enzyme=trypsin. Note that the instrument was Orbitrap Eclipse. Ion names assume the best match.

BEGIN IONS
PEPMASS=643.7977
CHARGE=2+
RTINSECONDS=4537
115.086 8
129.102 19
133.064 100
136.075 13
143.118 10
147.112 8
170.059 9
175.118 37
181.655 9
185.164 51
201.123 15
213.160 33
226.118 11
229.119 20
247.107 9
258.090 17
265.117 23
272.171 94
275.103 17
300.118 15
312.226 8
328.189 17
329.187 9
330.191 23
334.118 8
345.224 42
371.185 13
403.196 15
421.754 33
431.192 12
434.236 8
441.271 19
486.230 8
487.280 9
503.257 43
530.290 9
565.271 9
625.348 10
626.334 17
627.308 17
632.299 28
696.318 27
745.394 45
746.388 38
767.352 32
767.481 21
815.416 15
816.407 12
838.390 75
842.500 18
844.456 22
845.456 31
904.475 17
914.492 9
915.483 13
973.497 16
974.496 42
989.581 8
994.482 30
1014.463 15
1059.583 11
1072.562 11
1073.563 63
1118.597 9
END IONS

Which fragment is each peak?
[(175.118, "y1 +R"), (434.236, "y4 +TSA"), (565.271, "y5 +M"), (696.318, "y6 +M"), (767.352, "y7 +A"), (838.390, "y8 +A"), (994.482, "y10 +GV"), (275.103, "b2-H2O"), (431.192, "b4-H2O"), (265.117, "a2"), (136.075, "imm(Y)")]

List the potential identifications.
EYGVAAMMTSAR
ID confidence: 0.99
Apparently also in the isolation window: VIVEVLEPSSGR (2+, m/z 642.86): b2 213.160, b3 312.226, b4 441.271, y5 503.257, y6 632.299, y8 844.456, y9 973.497, y10 1072.562